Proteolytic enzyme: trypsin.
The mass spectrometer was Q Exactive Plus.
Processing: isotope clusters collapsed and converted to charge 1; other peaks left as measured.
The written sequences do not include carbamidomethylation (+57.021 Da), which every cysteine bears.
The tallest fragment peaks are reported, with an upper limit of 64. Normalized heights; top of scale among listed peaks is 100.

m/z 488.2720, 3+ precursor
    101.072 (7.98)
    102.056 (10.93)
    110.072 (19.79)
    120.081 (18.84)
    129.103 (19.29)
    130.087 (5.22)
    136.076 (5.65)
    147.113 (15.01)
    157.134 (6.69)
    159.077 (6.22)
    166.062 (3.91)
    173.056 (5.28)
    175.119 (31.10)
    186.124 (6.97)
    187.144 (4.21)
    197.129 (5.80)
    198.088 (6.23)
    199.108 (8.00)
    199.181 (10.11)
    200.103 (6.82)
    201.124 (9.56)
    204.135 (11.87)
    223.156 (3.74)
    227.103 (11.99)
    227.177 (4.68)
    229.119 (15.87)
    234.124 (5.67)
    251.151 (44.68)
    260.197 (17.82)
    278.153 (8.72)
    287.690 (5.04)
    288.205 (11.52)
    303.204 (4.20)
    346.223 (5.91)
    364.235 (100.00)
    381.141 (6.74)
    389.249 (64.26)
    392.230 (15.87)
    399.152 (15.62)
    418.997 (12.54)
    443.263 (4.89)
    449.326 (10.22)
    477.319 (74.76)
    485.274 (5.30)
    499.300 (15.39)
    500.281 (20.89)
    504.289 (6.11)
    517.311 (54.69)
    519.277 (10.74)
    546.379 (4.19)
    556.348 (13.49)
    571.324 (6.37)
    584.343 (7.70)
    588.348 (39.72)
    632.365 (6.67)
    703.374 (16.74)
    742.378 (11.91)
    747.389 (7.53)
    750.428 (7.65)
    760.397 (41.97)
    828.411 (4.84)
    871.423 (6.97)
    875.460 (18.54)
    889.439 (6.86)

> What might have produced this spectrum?
LHLLPEGDAQTLR
Assignment confidence: high, 99%

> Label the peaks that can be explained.
101.072 → imm(Q)
102.056 → imm(E)
110.072 → imm(H)
173.056 → int(GD)
175.119 → y1
186.124 → y3-H2O++
199.108 → int(PE-CO)
199.181 → int(LL-CO)
200.103 → int(AQ)
223.156 → a2
227.103 → int(PE)
227.177 → int(LL)
251.151 → b2
287.690 → b5++
288.205 → y2
346.223 → b3-H2O
364.235 → b3
389.249 → y3
399.152 → int(PEGD)
449.326 → a4
477.319 → b4
499.300 → y4-H2O
500.281 → y4-NH3
517.311 → y4
571.324 → y5-NH3
588.348 → y5
703.374 → y6
760.397 → y7
871.423 → y8-H2O
875.460 → b8
889.439 → y8

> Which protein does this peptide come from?
Bifunctional glutamine synthetase adenylyltransferase/adenylyl-removing enzyme (glnE, A0AAW6NRN0), residues 359 to 371.

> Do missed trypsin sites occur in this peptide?
Zero missed sites.

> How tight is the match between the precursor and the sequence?
A theoretical m/z of 488.2719 puts the error at +0.1 ppm.